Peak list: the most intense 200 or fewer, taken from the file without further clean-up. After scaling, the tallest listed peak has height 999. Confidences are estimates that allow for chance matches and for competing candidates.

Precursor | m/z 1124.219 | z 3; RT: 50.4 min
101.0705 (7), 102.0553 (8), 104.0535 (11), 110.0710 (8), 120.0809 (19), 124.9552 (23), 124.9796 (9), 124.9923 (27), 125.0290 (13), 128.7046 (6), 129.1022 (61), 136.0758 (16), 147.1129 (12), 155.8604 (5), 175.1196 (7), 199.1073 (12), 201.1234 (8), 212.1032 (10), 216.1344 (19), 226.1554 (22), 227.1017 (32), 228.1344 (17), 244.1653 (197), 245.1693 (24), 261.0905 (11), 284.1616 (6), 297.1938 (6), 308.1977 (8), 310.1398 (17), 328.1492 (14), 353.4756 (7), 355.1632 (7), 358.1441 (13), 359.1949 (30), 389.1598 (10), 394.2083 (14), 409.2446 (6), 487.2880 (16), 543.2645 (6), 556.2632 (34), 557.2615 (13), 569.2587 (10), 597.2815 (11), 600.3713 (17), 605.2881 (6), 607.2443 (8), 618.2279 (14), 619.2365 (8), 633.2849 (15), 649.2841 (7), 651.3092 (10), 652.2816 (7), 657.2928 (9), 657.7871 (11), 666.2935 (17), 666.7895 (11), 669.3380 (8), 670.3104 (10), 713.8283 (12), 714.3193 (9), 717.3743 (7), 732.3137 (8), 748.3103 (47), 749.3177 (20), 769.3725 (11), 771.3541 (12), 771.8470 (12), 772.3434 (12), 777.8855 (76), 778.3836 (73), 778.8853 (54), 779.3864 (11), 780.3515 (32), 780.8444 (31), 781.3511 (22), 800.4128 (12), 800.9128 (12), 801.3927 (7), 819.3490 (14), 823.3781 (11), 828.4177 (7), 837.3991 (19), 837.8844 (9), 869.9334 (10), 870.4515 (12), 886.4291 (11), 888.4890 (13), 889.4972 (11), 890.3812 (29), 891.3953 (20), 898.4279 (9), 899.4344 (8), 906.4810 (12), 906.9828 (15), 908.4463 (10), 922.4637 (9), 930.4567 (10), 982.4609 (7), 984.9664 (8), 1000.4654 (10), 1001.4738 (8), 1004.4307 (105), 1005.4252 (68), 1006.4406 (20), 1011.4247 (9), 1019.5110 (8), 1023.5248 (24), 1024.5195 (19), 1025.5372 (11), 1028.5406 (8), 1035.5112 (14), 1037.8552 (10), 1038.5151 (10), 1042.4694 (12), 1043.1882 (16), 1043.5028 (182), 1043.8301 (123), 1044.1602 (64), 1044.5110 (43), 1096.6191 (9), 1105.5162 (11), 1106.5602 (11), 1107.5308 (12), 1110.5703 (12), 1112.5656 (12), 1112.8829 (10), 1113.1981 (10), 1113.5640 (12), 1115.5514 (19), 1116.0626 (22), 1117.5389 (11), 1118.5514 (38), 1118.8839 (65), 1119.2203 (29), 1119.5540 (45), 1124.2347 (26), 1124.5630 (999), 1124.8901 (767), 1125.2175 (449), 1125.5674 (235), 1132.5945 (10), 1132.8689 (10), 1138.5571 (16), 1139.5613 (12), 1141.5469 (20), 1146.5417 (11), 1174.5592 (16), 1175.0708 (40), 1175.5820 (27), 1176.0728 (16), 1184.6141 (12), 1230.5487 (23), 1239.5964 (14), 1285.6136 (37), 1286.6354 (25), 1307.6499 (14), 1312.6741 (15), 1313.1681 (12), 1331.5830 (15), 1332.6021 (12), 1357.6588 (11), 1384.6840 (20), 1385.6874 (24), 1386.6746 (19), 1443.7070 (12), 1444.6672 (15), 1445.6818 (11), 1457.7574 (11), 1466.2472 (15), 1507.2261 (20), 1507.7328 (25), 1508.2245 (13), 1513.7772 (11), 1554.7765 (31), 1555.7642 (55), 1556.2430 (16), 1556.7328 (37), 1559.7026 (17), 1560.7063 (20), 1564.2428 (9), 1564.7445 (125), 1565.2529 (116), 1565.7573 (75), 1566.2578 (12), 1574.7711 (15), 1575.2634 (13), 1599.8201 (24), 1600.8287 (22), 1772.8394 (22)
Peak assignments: y1 (147.1129); y2 (244.1653); y3 (359.1949); y4 (487.2880); y5 (600.3713); y8 (1023.5248); y9 (1138.5571); y10 (1285.6136); y11 (1384.6840); y13 (1599.8201); y13 2+ (800.4128); y15 2+ (906.4810); y27 2+ (1556.2430); y27 3+ (1037.8552); b3 (389.1598); b5 (633.2849); b6 (748.3103); b7 (819.3490); b8 (890.3812); b9 (1004.4307); b11 (1230.5487); b12 (1331.5830); b12 2+ (666.2935); b13 (1444.6672); b14 (1559.7026); b14 2+ (780.3515); b16 2+ (886.4291); b19 2+ (1043.5028); b21 2+ (1174.5592); b27 2+ (1564.2428); y1-H2O (129.1022); y2-H2O (226.1554); b11-NH3 2+ (607.2443); b12-H2O 2+ (657.2928); b12-NH3 2+ (657.7871); b13-H2O 2+ (713.8283); b13-NH3 2+ (714.3193); b14-H2O 2+ (771.3541); b18-H2O 2+ (984.9664); a5 (605.2881); precursor-NH3 3+ (1118.5514); internal PE-CO (199.1073); internal NP (212.1032); internal SK (216.1344); internal PE (227.1017); internal EM (261.0905); internal PET-H2O (310.1398); internal PET (328.1492); internal PETID (556.2632); immonium E (102.0553); immonium M (104.0535); immonium F (120.0809); immonium Y (136.0758); y2 isotope (245.1693); internal PETID isotope (557.2615); b12 2+ isotope (666.7895); b6 isotope (749.3177); y13 2+ isotope (800.9128); y15 2+ isotope (906.9828); b9 isotope (1005.4252); y8 isotope (1024.5195); precursor-NH3 3+ isotope (1118.8839); precursor-NH3 3+ 2nd isotope (1119.2203); precursor-NH3 3+ 3rd isotope (1119.5540); y9 isotope (1139.5613); b21 2+ isotope (1175.0708); b21 2+ 2nd isotope (1175.5820); y11 isotope (1385.6874); b13 isotope (1445.6818); y27 2+ isotope (1556.7328); b14 isotope (1560.7063); y13 isotope (1600.8287)
First choice: RCEMLDAANPETIDLVSKVFDEYMLKDPK
Assignment confidence: confident
Molecular formula: C147H236N36O48S3; Matched intensity: 30%; Bonds covered: 21 of 28; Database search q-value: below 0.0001; Residues the ladder does not order: R1-C2, M4-L5, P10-E11, L15-V16, S17-K18, E22-M24

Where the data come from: Sample from Akkermansia muciniphila ATCC BAA-835. Recorded for this sample: strain: MucT (ATCC BAA-835); material: cells; medium: basal medium; treatment: vehicle control; time: 12 h. Enzyme: trypsin. The instrument was Orbitrap Exploris 480, and the fragmentation method was HCD.